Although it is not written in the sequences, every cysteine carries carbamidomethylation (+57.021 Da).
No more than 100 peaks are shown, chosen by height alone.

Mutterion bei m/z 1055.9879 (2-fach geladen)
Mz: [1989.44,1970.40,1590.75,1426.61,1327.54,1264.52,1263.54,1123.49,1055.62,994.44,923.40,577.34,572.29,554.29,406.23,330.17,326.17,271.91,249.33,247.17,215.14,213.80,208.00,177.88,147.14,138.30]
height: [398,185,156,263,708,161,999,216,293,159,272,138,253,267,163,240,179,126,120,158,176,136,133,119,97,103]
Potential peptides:
1. ELTLDLVGM(ox)EASEADDTGTK, probability 0.90
Modifications: oxidation on M9; Formula: C86H143N21O38S; Monoisotopic mass: 2109.9624 Da; Error: -0.5 ppm; Share of listed intensity explained: 60%; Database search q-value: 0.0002; Protein: Zinc finger CCCH domain-containing protein 15 (LOC113498043, A0A7E5VZH7); Location: 324-343; Taxon: Trichoplusia ni; Precursor neutral mass: 2109.961 Da; Residues the ladder does not order: E1-D5, G8-M9, S12-K20
Explained peaks: a2 (215.14) | b3-18 (326.17) | internal TLD (330.17) | b5-18 (554.29) | b5 (572.29) | y9 (923.40) | y10 (994.44) | y11 (1123.49) | y13-64 (1263.54) | y13 (1327.54) | y14 (1426.61)

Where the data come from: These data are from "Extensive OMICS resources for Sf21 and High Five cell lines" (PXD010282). Species in the dataset: Spodoptera frugiperda and Trichoplusia ni. The sample: strain: High Five; material: cells; extract: tryptic peptides, high pH reversed-phase prefractionated; method: MaxQuant Andromeda peak list, HCD FTMS. The sample was digested using trypsin. The peak lists were processed by MaxQuant, which moves fragments of known charge to their 1+ m/z.